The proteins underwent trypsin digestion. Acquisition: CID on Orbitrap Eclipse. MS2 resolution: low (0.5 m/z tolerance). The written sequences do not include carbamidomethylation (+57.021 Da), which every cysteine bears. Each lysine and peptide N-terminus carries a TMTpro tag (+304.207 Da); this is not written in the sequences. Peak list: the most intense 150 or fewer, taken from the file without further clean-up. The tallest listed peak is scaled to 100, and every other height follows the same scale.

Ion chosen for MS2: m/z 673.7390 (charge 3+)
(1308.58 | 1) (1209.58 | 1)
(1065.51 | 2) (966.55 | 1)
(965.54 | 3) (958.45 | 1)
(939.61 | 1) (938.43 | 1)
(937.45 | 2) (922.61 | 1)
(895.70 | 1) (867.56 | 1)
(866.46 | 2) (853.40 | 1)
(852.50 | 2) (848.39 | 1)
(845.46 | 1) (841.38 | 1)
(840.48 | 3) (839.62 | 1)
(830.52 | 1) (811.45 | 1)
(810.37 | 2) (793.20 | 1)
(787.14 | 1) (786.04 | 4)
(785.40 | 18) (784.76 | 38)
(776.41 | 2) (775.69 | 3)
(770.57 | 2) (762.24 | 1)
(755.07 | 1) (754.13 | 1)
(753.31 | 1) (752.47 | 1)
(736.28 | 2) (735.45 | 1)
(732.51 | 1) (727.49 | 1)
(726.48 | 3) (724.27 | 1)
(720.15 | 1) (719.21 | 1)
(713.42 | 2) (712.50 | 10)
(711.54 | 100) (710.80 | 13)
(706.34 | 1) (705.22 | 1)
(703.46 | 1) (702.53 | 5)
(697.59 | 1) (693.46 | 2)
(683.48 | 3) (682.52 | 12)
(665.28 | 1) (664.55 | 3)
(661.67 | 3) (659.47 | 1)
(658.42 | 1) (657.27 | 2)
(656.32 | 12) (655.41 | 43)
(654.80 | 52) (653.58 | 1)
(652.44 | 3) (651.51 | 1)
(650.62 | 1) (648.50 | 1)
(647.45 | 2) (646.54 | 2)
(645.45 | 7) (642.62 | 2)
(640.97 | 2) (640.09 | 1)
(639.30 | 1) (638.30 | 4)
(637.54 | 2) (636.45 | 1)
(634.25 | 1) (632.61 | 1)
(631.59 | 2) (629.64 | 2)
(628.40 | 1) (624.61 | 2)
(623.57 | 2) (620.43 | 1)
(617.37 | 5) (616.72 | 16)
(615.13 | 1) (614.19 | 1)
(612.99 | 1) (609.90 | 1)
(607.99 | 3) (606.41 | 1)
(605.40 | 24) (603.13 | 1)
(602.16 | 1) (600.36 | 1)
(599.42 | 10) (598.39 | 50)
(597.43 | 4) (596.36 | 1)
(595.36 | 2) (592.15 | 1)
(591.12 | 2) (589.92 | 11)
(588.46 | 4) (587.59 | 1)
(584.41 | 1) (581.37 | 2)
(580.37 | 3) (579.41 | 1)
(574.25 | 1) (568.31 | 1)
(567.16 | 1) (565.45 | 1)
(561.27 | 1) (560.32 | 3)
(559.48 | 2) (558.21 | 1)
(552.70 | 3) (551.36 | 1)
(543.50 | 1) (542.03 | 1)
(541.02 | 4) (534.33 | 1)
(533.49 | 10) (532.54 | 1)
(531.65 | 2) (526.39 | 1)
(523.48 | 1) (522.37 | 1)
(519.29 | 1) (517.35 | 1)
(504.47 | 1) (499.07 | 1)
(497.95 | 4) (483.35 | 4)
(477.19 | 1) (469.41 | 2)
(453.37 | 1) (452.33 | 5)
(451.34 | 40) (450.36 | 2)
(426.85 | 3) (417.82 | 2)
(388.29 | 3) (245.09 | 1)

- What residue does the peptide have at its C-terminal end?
  Lysine (K).

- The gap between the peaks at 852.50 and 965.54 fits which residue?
  The residue matching the gap of 113.04 is leucine or isoleucine (L/I), residue mass 113.08.

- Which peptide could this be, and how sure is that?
  ALYSILDEVIFK, 0.99

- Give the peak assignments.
  451.34  y1
452.33  y1 isotope
483.35  b6 2+
541.02  b7 2+
580.37  y2-H2O
598.39  y2
599.42  y2 isotope
605.40  b8 2+
640.97  y8 2+
652.44  b3
653.58  b3 isotope
654.80  b9 2+
702.53  b10-H2O 2+
711.54  y3 or b10 2+
784.76  b11 2+
852.50  b5
853.40  b5 isotope
965.54  b6
966.55  b6 isotope

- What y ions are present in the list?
  y1, y2 and y8.

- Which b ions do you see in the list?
  b3, b5, b6, b7, b8, b9 and b11.

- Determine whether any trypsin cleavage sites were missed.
  No site was missed.